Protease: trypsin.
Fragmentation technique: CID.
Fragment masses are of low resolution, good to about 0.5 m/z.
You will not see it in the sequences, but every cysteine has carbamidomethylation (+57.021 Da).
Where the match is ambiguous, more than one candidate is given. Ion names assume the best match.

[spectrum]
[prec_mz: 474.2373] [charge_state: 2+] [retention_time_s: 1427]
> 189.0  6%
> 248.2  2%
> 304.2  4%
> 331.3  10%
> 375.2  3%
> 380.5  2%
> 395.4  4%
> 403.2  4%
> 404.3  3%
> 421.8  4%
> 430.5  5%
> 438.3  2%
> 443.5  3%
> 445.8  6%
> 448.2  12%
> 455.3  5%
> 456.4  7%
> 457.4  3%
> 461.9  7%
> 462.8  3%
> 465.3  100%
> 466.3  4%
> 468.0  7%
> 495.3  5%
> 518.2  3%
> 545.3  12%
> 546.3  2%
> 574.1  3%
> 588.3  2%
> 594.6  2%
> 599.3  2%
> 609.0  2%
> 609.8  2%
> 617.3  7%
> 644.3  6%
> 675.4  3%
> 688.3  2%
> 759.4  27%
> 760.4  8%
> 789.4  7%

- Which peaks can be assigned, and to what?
  331.3: y3 +PSK
545.3: y5 +DV
644.3: y6 +V
759.4: y7 +D
189.0: b2 +ST
304.2: b3 +D
403.2: b4 +V
518.2: b5 +D
617.3: b6 +V
599.3: b6-H2O
465.3: prec-H2O++
546.3: y5 13C
760.4: y7 13C

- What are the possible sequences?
  1. STDVDVPSK (very strong)

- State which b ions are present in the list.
  b2, b3, b4, b5 and b6.

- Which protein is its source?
  ATP synthase-coupling factor 6, mitochondrial (A0A8W8L2N3), residues 162 to 170; the same sequence is also encoded elsewhere (other genes: 1).

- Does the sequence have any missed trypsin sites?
  It has none.

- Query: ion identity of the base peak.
  The ion at m/z 465.3 is prec-H2O++, corresponding to the whole peptide after loss of water.